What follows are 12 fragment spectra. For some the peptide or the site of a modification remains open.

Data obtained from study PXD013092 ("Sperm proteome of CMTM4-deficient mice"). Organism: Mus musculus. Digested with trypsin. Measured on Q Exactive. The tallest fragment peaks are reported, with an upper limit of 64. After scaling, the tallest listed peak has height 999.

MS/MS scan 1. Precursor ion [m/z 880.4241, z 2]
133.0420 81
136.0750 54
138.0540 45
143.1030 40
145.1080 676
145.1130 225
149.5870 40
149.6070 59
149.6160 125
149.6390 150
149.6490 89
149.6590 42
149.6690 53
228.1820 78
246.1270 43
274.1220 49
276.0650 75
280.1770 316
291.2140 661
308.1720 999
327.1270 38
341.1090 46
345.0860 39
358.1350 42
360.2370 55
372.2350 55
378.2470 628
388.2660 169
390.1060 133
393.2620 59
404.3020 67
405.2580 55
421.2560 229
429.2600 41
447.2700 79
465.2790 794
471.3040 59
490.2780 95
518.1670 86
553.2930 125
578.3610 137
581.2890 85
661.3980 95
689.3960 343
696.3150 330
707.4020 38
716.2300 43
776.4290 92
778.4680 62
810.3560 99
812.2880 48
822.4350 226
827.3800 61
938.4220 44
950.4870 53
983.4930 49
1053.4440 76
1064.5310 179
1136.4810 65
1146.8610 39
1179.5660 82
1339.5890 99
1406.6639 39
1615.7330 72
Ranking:
- [iTRAQ4plex]-YIC[Carbamidomethyl]DNQDT[Formyl]ISSK[iTRAQ4plex]: highly likely
Intensity explained: 75%
Bond coverage: 11 of 11
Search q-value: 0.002
Protein: Albumin (ALB, P02769)
Species: Bos taurus
Measured neutral mass: 1758.834 Da
Matched peaks: 133.0420 -> C(cam) immonium, 136.0750 -> Y immonium, 145.1080 -> tag ion, 246.1270 -> int(IC[Carbamidomethyl]-CO), 274.1220 -> int(IC[Carbamidomethyl]), 276.0650 -> int(C[Carbamidomethyl]D), 280.1770 -> a1, 291.2140 -> y1, 308.1720 -> b1, 358.1350 -> int(DNQ), 360.2370 -> y2-H2O, 378.2470 -> y2, 390.1060 -> int(C[Carbamidomethyl]DN), 393.2620 -> a2, 421.2560 -> b2, 447.2700 -> y3-H2O, 465.2790 -> y3, 518.1670 -> int(C[Carbamidomethyl]DNQ), 553.2930 -> a3, 578.3610 -> y4, 581.2890 -> b3, 689.3960 -> y5-H2O, 696.3150 -> b4, 707.4020 -> y5, 810.3560 -> b5, 822.4350 -> y6, 938.4220 -> b6, 950.4870 -> y7, 1053.4440 -> b7, 1064.5310 -> y8, 1179.5660 -> y9, 1339.5890 -> y10

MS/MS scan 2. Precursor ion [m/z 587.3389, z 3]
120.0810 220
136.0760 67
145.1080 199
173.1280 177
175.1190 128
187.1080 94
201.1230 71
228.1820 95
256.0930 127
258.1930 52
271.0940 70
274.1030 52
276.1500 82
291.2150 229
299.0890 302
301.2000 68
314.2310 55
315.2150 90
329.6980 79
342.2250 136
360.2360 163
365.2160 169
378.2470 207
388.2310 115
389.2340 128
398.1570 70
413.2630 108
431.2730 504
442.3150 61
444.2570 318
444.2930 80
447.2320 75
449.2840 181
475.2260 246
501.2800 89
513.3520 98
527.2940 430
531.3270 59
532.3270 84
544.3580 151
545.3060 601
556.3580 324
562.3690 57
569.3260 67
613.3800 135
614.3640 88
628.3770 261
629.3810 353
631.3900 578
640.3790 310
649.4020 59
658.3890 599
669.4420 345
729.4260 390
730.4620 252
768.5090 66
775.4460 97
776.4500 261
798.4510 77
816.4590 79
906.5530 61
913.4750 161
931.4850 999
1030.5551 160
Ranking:
- [iTRAQ4plex]-GLETIASDVVSLAS[Dehydrated]K[iTRAQ4plex]: more likely than not
- [iTRAQ4plex]-GLETIASDVVS[Dehydrated]LASK[iTRAQ4plex]: less likely
Positional isomers that this scan does not fully resolve.
Protein: Dihydrolipoyllysine-residue acetyltransferase component of pyruvate dehydrogenase complex, mitochondrial (Dlat, Q8BMF4)
Species: Mus musculus
Measured neutral mass: 1758.995 Da
Matched peaks, assuming the first: 145.1080 -> tag ion, 173.1280 -> int(SL-CO), 187.1080 -> int(VS), 201.1230 -> int(SL), 256.0930 -> int(ASD-H2O), 274.1030 -> int(ASD), 291.2150 -> y1, 315.2150 -> b2, 342.2250 -> y2-H2O, 360.2360 -> y2, 413.2630 -> y3-H2O, 431.2730 -> y3, 444.2570 -> b3, 527.2940 -> b4-H2O, 544.3580 -> y4, 545.3060 -> b4, 613.3800 -> y5-H2O, 614.3640 -> y5-NH3, 631.3900 -> y5, 640.3790 -> b5-H2O, 658.3890 -> b5, 729.4260 -> b6, 730.4620 -> y6, 798.4510 -> b7-H2O, 816.4590 -> b7, 913.4750 -> b8-H2O, 931.4850 -> b8, 1030.5551 -> b9

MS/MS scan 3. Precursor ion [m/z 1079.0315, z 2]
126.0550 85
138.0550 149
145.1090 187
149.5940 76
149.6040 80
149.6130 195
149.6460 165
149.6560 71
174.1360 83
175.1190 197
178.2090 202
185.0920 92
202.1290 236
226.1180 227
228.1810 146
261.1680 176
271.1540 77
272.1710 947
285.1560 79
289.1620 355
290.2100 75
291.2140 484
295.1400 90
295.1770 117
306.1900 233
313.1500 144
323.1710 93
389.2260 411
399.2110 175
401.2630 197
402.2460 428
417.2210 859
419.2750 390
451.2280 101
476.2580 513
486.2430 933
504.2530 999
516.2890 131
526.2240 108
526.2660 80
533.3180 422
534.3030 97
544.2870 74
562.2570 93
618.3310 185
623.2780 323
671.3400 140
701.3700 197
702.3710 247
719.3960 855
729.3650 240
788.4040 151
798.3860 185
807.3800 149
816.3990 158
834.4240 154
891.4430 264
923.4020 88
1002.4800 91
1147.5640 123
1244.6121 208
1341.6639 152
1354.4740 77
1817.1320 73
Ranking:
- [iTRAQ4plex]-GSQSPQSPPGAQGN[Deamidated]WNQK[iTRAQ4plex]: almost certain
Intensity explained: 73%
Bond coverage: 14 of 17
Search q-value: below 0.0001
Protein: Sperm mitochondrial-associated cysteine-rich protein (Smcp, P15265)
Species: Mus musculus
Measured neutral mass: 2156.048 Da
Matched peaks: 145.1090 -> tag ion, 174.1360 -> a1, 185.0920 -> int(SP), 202.1290 -> b1, 226.1180 -> int(PQ), 261.1680 -> a2, 271.1540 -> b2-H2O, 289.1620 -> b2, 291.2140 -> y1, 295.1400 -> int(QSP-H2O), 313.1500 -> int(QSP), 323.1710 -> int(PPGA), 389.2260 -> a3, 399.2110 -> b3-H2O, 401.2630 -> y2-H2O, 402.2460 -> y2-NH3, 417.2210 -> b3, 419.2750 -> y2, 451.2280 -> int(PPGAQ), 476.2580 -> a4, 486.2430 -> b4-H2O, 504.2530 -> b4, 516.2890 -> y3-NH3, 526.2240 -> int(PGAQGN[Deamidated]), 533.3180 -> y3, 671.3400 -> y11++, 701.3700 -> a6, 702.3710 -> y4-NH3, 719.3960 -> y4, 729.3650 -> b6, 788.4040 -> a7, 798.3860 -> b7-H2O, 816.3990 -> b7, 834.4240 -> y5, 891.4430 -> y6, 1002.4800 -> y7-NH3, 1147.5640 -> y9, 1244.6121 -> y10, 1341.6639 -> y11

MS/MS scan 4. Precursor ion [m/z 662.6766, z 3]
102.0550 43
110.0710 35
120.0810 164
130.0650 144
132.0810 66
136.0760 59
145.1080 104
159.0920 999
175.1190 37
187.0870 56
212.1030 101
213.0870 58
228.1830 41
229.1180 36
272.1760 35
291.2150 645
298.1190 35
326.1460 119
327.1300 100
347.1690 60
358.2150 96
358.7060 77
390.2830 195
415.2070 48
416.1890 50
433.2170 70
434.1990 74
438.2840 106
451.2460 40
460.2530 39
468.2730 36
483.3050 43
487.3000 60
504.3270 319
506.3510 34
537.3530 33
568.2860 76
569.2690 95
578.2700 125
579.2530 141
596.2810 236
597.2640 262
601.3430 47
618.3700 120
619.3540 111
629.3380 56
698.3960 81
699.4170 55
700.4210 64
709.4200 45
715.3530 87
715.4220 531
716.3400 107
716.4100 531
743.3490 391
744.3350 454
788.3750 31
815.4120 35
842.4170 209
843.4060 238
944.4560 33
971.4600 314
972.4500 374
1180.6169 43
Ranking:
- [iTRAQ4plex]-N[Deamidated]SSYFVEWIPNNVK[iTRAQ4plex]: more likely than not
- [iTRAQ4plex]-NSSYFVEWIPN[Deamidated]NVK[iTRAQ4plex]: less likely
- [iTRAQ4plex]-NSSYFVEWIPNNVK[iTRAQ4plex] via the M+1 peak: less likely
Measured neutral mass: 1985.008 Da
Matched peaks, assuming the first: 102.0550 -> E immonium, 120.0810 -> F immonium, 136.0760 -> Y immonium, 145.1080 -> tag ion, 159.0920 -> W immonium, 212.1030 -> int(PN), 229.1180 -> int(VE), 291.2150 -> y1, 326.1460 -> int(PNN), 347.1690 -> b2, 358.2150 -> y5++, 390.2830 -> y2, 416.1890 -> b3-H2O, 434.1990 -> b3, 487.3000 -> y3-NH3, 504.3270 -> y3, 569.2690 -> a4, 579.2530 -> b4-H2O, 597.2640 -> b4, 601.3430 -> y4-NH3, 618.3700 -> y4, 698.3960 -> y5-NH3, 715.4220 -> y5, 716.3400 -> a5, 744.3350 -> b5, 815.4120 -> a6, 843.4060 -> b6, 944.4560 -> a7, 972.4500 -> b7

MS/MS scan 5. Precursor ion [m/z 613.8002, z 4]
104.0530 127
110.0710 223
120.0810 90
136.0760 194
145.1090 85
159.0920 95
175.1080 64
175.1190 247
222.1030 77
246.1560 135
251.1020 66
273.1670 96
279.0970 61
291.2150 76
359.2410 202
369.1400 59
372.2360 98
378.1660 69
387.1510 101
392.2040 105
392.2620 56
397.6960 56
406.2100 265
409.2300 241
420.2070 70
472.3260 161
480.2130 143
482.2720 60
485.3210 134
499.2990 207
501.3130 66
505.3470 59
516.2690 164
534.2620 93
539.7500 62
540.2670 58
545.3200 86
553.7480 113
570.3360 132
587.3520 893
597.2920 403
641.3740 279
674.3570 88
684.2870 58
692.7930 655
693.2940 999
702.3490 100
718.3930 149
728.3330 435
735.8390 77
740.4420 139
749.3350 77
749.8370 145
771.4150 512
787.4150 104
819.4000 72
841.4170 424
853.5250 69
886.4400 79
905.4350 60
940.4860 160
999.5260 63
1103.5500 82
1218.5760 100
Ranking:
- [iTRAQ4plex]-TIIDMSSAN[Deamidated]GVDYVIMGMPHR: highly likely
Intensity explained: 45%
Bond coverage: 14 of 20
Protein: 2-oxoglutarate dehydrogenase complex component E1 (Ogdh, Q60597)
Species: Mus musculus
Measured neutral mass: 2451.172 Da
Matched peaks: 104.0530 -> M immonium, 110.0710 -> H immonium, 136.0760 -> Y immonium, 145.1090 -> tag ion, 175.1190 -> y1, 246.1560 -> b1, 251.1020 -> int(DY-CO), 279.0970 -> int(DY), 359.2410 -> b2, 378.1660 -> int(VDY), 387.1510 -> int(N[Deamidated]GVD), 392.2040 -> y3-NH3, 409.2300 -> y3, 472.3260 -> b3, 540.2670 -> y4, 587.3520 -> b4, 597.2920 -> y5, 718.3930 -> b5, 728.3330 -> y6, 787.4150 -> b6-H2O, 841.4170 -> y7, 940.4860 -> y8, 1103.5500 -> y9, 1218.5760 -> y10

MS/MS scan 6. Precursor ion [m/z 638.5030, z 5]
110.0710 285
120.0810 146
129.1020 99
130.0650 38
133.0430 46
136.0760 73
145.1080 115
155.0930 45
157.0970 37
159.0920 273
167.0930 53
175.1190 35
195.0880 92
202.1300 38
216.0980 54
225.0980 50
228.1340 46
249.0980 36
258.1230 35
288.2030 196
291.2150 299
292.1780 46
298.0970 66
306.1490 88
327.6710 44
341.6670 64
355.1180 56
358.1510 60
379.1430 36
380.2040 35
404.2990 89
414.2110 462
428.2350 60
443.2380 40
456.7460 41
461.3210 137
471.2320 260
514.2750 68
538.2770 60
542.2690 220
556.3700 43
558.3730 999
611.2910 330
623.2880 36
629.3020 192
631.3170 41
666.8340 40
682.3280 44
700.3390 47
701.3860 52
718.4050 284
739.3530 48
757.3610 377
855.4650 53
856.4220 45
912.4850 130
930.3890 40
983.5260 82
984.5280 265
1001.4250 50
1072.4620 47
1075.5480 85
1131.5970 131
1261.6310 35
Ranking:
- [iTRAQ4plex]-GPN[Deamidated]GASAGVAAQHSQC[Carbamidomethyl]FAAWYGHC[Carbamidomethyl]PGLK[iTRAQ4plex]: almost certain
Intensity explained: 82%
Bond coverage: 18 of 27
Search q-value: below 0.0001
Protein: Pyruvate dehydrogenase E1 component subunit beta, mitochondrial (Pdhb, Q9D051)
Species: Mus musculus
Measured neutral mass: 3187.479 Da
Matched peaks: 110.0710 -> H immonium, 120.0810 -> F immonium, 129.1020 -> int(GV-CO), 133.0430 -> C(cam) immonium, 136.0760 -> Y immonium, 145.1080 -> tag ion, 157.0970 -> int(GV), 159.0920 -> W immonium, 167.0930 -> int(GH-CO), 195.0880 -> int(GH), 202.1300 -> b1, 216.0980 -> int(SQ), 225.0980 -> int(HS), 228.1340 -> int(AGV), 258.1230 -> int(AW), 291.2150 -> y1, 298.0970 -> int(HC[Carbamidomethyl]), 355.1180 -> int(GHC[Carbamidomethyl]), 358.1510 -> int(YGH), 379.1430 -> int(C[Carbamidomethyl]FA), 404.2990 -> y2, 414.2110 -> b3, 428.2350 -> y6++, 443.2380 -> a4, 456.7460 -> y7++, 461.3210 -> y3, 471.2320 -> b4, 514.2750 -> a5, 538.2770 -> y8++, 542.2690 -> b5, 558.3730 -> y4, 611.2910 -> b6-H2O, 629.3020 -> b6, 631.3170 -> y9++, 666.8340 -> y10++, 682.3280 -> b7-H2O, 700.3390 -> b7, 718.4050 -> y5, 739.3530 -> b8-H2O, 757.3610 -> b8, 855.4650 -> y6, 856.4220 -> b9, 912.4850 -> y7, 1075.5480 -> y8, 1261.6310 -> y9

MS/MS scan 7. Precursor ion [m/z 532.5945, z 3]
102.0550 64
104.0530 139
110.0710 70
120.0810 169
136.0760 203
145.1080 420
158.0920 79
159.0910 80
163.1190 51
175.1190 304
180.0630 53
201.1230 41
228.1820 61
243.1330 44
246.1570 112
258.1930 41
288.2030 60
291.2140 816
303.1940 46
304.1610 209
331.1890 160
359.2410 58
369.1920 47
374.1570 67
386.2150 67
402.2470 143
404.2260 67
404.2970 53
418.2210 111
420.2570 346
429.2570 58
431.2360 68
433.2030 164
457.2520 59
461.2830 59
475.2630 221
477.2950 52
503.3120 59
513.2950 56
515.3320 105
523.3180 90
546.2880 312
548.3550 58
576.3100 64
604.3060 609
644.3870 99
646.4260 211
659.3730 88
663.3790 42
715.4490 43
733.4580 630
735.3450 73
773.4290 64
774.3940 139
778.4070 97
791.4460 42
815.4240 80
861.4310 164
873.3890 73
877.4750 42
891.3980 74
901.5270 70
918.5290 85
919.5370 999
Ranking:
- [iTRAQ4plex]-TGTAEMSS[Formyl]ILEER: highly likely
Intensity explained: 36%
Bond coverage: 11 of 12
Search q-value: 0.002
Protein: ATP synthase F(1) complex subunit alpha, mitochondrial (Atp5f1a, Q03265)
Species: Mus musculus
Measured neutral mass: 1594.762 Da
Matched peaks: 102.0550 -> E immonium, 104.0530 -> M immonium, 145.1080 -> tag ion, 158.0920 -> y1-NH3, 175.1190 -> y1, 246.1570 -> b1, 304.1610 -> y2, 386.2150 -> b3-H2O, 404.2260 -> b3, 433.2030 -> y3, 457.2520 -> b4-H2O, 475.2630 -> b4, 546.2880 -> y4, 576.3100 -> a5, 604.3060 -> b5, 659.3730 -> y5, 735.3450 -> b6, 774.3940 -> y6, 861.4310 -> y7

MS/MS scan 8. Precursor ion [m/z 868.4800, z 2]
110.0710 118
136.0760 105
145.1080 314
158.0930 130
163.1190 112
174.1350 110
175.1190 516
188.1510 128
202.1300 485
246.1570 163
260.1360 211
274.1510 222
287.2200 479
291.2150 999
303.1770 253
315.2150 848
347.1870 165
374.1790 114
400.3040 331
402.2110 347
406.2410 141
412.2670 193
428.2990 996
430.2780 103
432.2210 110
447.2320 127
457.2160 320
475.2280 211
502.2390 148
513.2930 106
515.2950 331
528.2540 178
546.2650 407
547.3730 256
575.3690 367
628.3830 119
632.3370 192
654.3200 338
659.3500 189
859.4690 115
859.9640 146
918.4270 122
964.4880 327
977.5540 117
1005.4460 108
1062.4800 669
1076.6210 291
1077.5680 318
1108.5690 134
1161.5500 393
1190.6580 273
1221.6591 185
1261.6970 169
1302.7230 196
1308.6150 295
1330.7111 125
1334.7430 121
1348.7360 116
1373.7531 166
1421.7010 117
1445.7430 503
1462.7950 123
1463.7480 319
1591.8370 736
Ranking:
- [iTRAQ4plex]-EQLIQNLVPEDK[iTRAQ4plex] with a sodium ion in place of a proton (+21.982 Da); the site is not settled: highly likely
Protein: L-lactate dehydrogenase C chain (Ldhc, P00342)
Species: Mus musculus
Measured neutral mass: 1734.945 Da
Matched peaks: 145.1080 -> tag ion, 246.1570 -> a1, 274.1510 -> b1, 291.2150 -> y1, 402.2110 -> b2, 406.2410 -> y2, 515.2950 -> b3, 628.3830 -> b4, 654.3200 -> y4, 859.4690 -> p-H2O++, 859.9640 -> p-NH3++, 1108.5690 -> y8, 1221.6591 -> y9, 1302.7230 -> a10, 1330.7111 -> b10, 1334.7430 -> y10, 1445.7430 -> b11, 1462.7950 -> y11

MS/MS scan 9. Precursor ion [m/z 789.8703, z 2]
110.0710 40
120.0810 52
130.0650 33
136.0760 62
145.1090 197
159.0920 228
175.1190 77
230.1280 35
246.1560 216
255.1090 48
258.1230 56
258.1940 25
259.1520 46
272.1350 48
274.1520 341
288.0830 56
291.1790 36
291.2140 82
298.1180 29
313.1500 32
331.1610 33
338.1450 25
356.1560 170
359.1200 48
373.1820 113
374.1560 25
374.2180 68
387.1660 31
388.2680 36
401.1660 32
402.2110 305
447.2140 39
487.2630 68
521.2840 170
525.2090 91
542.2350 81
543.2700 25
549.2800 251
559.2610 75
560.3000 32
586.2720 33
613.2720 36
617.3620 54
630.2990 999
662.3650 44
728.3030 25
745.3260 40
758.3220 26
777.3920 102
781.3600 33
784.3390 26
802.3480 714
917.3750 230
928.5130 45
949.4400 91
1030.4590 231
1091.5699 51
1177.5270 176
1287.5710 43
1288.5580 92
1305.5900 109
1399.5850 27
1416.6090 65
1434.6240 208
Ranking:
- [iTRAQ4plex]-EQFLDGDAWTN[Ammonia-loss]R: more likely than not
Measured neutral mass: 1577.726 Da
Matched peaks: 120.0810 -> F immonium, 145.1090 -> tag ion, 159.0920 -> W immonium, 175.1190 -> y1, 230.1280 -> int(AW-CO), 246.1560 -> a1, 255.1090 -> y2-NH3, 258.1230 -> int(AW), 272.1350 -> y2, 274.1520 -> b1, 288.0830 -> int(DGD), 356.1560 -> y3-NH3, 359.1200 -> int(DGDA), 373.1820 -> y3, 374.2180 -> a2, 401.1660 -> int(LDGD), 402.2110 -> b2, 521.2840 -> a3, 542.2350 -> y4-NH3, 549.2800 -> b3, 559.2610 -> y4, 613.2720 -> y5-NH3, 630.2990 -> y5, 662.3650 -> b4, 728.3030 -> y6-NH3, 745.3260 -> y6, 777.3920 -> b5, 781.3600 -> p-NH3++, 784.3390 -> y7-H2O, 802.3480 -> y7, 917.3750 -> y8, 949.4400 -> b7, 1030.4590 -> y9, 1177.5270 -> y10, 1287.5710 -> y11-H2O, 1288.5580 -> y11-NH3, 1305.5900 -> y11

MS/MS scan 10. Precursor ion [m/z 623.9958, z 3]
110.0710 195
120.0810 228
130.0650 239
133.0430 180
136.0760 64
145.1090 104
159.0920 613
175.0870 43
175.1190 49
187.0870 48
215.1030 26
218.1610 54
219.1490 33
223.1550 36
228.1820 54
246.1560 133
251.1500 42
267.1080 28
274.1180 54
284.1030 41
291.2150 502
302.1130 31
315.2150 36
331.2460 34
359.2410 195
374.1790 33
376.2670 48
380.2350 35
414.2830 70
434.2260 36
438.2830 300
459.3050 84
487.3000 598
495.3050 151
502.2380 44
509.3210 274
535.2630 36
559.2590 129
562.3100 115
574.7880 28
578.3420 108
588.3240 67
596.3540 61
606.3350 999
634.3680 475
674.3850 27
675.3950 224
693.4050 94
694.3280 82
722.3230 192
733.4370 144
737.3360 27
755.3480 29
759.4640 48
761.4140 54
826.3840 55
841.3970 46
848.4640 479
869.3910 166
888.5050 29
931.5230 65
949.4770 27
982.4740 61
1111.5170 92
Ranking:
- [iTRAQ4plex]-NN[Deamidated]GAGYFLEHLAFK[iTRAQ4plex]: more likely than not
- [iTRAQ4plex]-N[Deamidated]NGAGYFLEHLAFK[iTRAQ4plex]: less likely
Positional isomers that this scan does not fully resolve.
Protein: Cytochrome b-c1 complex subunit 1, mitochondrial (Uqcrc1, Q9CZ13)
Species: Mus musculus
Measured neutral mass: 1868.966 Da
Matched peaks, assuming the first: 110.0710 -> H immonium, 120.0810 -> F immonium, 136.0760 -> Y immonium, 145.1090 -> tag ion, 291.2150 -> y1, 374.1790 -> b2, 380.2350 -> y5++, 438.2830 -> y2, 502.2380 -> b4, 509.3210 -> y3, 559.2590 -> b5, 694.3280 -> a6, 722.3230 -> b6, 759.4640 -> y5, 841.3970 -> a7, 869.3910 -> b7, 888.5050 -> y6, 982.4740 -> b8, 1111.5170 -> b9

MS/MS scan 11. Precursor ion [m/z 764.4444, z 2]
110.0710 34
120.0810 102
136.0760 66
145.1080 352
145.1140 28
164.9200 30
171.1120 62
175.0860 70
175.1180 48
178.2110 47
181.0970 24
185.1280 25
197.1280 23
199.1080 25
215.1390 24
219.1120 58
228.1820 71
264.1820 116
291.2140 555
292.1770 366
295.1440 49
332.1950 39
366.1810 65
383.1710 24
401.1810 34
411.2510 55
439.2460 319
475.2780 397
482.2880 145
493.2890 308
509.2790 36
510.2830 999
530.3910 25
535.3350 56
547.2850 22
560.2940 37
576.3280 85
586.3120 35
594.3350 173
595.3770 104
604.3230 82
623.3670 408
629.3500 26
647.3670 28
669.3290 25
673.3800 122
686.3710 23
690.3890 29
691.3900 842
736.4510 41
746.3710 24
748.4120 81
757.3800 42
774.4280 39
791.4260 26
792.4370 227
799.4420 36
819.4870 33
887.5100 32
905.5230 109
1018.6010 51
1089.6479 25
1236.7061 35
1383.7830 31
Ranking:
- [iTRAQ4plex]-FFALLTPTW[Oxidation]K[iTRAQ4plex]: highly likely
Intensity explained: 83%
Bond coverage: 9 of 9
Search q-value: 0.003
Protein: Acrosin-binding protein (Acrbp, Q3V140)
Species: Mus musculus
Measured neutral mass: 1526.874 Da
Matched peaks: 120.0810 -> F immonium, 145.1080 -> tag ion, 171.1120 -> int(TP-CO), 181.0970 -> int(TP-H2O), 185.1280 -> int(AL), 197.1280 -> int(LT-H2O), 199.1080 -> int(TP), 215.1390 -> int(LT), 219.1120 -> int(FA), 264.1820 -> a1, 291.2140 -> y1, 292.1770 -> b1, 332.1950 -> int(FAL), 383.1710 -> int(PTW[Oxidation]-H2O), 401.1810 -> int(PTW[Oxidation]), 411.2510 -> a2, 439.2460 -> b2, 475.2780 -> y2-H2O, 482.2880 -> a3, 493.2890 -> y2, 510.2830 -> b3, 576.3280 -> y3-H2O, 594.3350 -> y3, 623.3670 -> b4, 673.3800 -> y4-H2O, 691.3900 -> y4, 736.4510 -> b5, 774.4280 -> y5-H2O, 792.4370 -> y5, 819.4870 -> b6-H2O, 887.5100 -> y6-H2O, 905.5230 -> y6, 1018.6010 -> y7, 1089.6479 -> y8, 1236.7061 -> y9

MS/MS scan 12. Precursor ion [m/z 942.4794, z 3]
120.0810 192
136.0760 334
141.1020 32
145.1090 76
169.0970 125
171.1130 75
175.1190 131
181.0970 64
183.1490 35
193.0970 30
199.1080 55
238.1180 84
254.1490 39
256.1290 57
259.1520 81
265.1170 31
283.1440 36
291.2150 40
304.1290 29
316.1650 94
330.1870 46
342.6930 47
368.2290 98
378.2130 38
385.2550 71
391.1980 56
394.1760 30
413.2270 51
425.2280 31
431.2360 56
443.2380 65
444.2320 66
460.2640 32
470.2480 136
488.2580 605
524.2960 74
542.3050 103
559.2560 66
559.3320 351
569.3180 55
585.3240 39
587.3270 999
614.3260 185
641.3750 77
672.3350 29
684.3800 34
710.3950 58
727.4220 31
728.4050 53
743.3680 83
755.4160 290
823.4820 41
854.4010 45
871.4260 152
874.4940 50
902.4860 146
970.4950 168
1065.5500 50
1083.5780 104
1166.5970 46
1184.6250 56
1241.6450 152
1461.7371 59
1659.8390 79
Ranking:
- [iTRAQ4plex]-AGGTGVPAFYTPTGYGTLVQEGGS[Formyl]PIR: highly likely
Intensity explained: 83%
Bond coverage: 19 of 26
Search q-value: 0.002
Protein: Succinyl-CoA:3-ketoacid coenzyme A transferase 2A, mitochondrial (Oxct2a, Q9JJN4)
Species: Mus musculus
Measured neutral mass: 2824.416 Da
Matched peaks: 120.0810 -> F immonium, 136.0760 -> Y immonium, 141.1020 -> int(PA-CO), 145.1090 -> tag ion, 169.0970 -> int(PA), 171.1130 -> int(TP-CO), 175.1190 -> y1, 181.0970 -> int(TP-H2O), 199.1080 -> int(TP), 238.1180 -> int(PTG-H2O), 254.1490 -> int(GVP), 256.1290 -> int(PTG), 265.1170 -> int(YT), 316.1650 -> int(PAF), 330.1870 -> b3, 368.2290 -> y3-NH3, 385.2550 -> y3, 413.2270 -> b4-H2O, 431.2360 -> b4, 460.2640 -> a5, 470.2480 -> b5-H2O, 488.2580 -> b5, 559.3320 -> a6, 569.3180 -> b6-H2O, 587.3270 -> b6, 614.3260 -> y6, 684.3800 -> b7, 727.4220 -> a8, 743.3680 -> y7, 755.4160 -> b8, 854.4010 -> y8-NH3, 871.4260 -> y8, 874.4940 -> a9, 902.4860 -> b9, 970.4950 -> y9, 1065.5500 -> b10, 1083.5780 -> y10, 1166.5970 -> b11, 1184.6250 -> y11, 1241.6450 -> y12, 1461.7371 -> y14, 1659.8390 -> y16